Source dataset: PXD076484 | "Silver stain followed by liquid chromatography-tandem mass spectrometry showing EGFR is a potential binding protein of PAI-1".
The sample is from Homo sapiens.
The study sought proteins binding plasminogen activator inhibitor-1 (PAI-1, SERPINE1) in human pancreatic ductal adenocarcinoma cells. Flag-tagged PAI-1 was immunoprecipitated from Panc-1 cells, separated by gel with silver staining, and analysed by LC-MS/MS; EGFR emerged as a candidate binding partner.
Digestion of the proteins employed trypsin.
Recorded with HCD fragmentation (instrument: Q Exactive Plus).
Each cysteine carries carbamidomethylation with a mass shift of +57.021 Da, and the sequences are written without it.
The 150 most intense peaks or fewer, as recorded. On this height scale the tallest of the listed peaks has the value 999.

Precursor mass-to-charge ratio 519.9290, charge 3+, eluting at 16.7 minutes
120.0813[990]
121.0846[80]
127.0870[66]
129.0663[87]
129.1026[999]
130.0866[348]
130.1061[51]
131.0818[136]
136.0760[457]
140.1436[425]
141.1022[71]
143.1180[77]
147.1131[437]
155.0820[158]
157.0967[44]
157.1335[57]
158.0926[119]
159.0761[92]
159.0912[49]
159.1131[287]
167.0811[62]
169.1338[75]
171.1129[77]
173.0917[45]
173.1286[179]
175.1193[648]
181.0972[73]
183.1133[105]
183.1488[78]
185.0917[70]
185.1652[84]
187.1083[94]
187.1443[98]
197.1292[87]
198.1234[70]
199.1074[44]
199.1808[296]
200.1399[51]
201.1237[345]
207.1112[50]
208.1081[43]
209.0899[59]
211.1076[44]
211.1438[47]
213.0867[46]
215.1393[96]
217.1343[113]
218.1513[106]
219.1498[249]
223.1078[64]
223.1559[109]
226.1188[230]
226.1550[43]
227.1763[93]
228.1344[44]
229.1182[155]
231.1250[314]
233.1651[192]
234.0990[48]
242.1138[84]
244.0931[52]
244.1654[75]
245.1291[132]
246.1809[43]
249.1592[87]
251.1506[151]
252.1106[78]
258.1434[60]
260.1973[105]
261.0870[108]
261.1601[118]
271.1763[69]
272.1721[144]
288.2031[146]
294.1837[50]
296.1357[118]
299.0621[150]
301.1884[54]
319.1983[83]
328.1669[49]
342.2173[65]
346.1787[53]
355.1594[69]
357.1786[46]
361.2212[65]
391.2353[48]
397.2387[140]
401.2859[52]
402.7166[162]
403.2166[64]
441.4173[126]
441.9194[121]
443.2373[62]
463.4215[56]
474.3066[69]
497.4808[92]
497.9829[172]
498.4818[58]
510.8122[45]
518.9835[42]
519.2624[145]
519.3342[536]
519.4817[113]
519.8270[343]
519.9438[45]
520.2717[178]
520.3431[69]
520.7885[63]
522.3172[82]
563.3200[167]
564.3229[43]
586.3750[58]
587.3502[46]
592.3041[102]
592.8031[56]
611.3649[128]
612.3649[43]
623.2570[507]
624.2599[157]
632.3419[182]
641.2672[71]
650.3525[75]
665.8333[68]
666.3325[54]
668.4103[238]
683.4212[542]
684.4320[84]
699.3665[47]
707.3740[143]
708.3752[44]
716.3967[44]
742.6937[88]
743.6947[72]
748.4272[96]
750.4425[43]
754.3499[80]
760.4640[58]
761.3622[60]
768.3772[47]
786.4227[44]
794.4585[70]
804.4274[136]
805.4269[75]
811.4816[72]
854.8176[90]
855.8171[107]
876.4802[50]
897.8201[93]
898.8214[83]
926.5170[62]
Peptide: YN(-nh3)DKHIPGSPFTAK
P(correct): 0.70
Runners-up: other (0.30)
Annotation:
120.0813 → immonium F
121.0846 → immonium F+i
129.1026 → y1-H2O
130.0866 → y1-NH3
130.1061 → y1-H2O+i
136.0760 → immonium Y
147.1131 → y1
200.1399 → y2-H2O
201.1237 → y2-NH3
218.1513 → y2
242.1138 → int(PGS)
244.0931 → b4-NH3²⁺
261.0870 → b2
301.1884 → y3-H2O
319.1983 → y3
328.1669 → int(PFT-H2O)
346.1787 → int(PFT)
402.7166 → y8²⁺
403.2166 → y8²⁺+i
563.3200 → y5
564.3229 → y5+i
623.2570 → b5-H2O
624.2599 → b5-H2O+i
632.3419 → y6-H2O
641.2672 → b5
650.3525 → y6
707.3740 → y7
708.3752 → y7+i
754.3499 → b6
786.4227 → y8-H2O
804.4274 → y8
805.4269 → y8+i